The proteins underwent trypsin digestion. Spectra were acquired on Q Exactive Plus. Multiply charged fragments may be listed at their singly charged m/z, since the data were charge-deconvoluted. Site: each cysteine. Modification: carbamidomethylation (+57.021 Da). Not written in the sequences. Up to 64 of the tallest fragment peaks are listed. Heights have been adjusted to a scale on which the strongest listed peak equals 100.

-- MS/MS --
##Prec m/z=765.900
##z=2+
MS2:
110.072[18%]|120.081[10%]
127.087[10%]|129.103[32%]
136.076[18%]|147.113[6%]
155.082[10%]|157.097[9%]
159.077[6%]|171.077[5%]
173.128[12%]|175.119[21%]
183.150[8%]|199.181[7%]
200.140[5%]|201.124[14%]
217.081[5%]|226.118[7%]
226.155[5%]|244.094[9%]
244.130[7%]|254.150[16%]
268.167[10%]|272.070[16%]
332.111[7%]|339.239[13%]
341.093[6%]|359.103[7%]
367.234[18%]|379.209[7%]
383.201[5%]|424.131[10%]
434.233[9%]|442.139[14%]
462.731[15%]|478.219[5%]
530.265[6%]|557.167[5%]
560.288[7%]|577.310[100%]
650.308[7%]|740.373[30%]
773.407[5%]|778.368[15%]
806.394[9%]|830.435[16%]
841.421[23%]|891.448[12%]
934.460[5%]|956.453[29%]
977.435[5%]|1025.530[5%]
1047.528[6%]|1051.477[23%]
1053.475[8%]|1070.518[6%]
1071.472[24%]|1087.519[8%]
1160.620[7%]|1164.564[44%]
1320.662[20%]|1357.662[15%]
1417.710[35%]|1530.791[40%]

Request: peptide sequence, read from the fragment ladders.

A neutral mass of 1529.785 Da follows from the precursor at m/z 765.900 with charge 2+.

y ladder, read from the C-terminal end, beginning with water plus a proton (19.018):
y1 175.119: +156.101 = R
y? 434.233: +259.114 = a gap (could be C(+57.02) + V, or M + Q, in either order)
y? 650.308: +216.075 = a gap (could be D + T, or E + S, in either order)
y? 778.368: +128.060 = Q
y? 891.448: +113.080 = L/I
y? 1051.477: +160.029 = C(+57.02)
y? 1164.564: +113.087 = L/I
y? 1320.662: +156.098 = a gap (could be R, or G + V, in either order)
y? 1417.710: +97.048 = P
Subtract the last y ion from the whole peptide (MH+): 113.08 = L/I

b ladder from the N-terminus, baseline proton = 1.007:
b? 268.167: +267.160 = an open gap
b? 367.234: +99.067 = V

Across the two ladders, b 268.167 to the complement of y 1320.662: 57.03 = G

Reading, N- to C-terminus: LPGVLCLQ[gap 216.075][gap 259.114]R (unresolved stretches are given as masses). L = Leu or Ile.

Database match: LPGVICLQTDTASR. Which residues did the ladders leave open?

TD weighs 216.075, for the gap of 216.075.
TAS weighs 259.117, for the gap of 259.114.
Total: 1529.787 Da calculated, 1529.785 Da from the precursor.

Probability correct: 99%
Interpreted peaks: 175.119 y1+; 434.233 y4+; 650.308 y6+; 778.368 y7+; 891.448 y8+; 1051.477 y9+; 1164.564 y10+; 1320.662 y12+; 1417.710 y13+; 268.167 b3+; 367.234 b4+; 183.150 a2+; 339.239 a4+; 1530.791 precursor+; 254.150 internal-PGV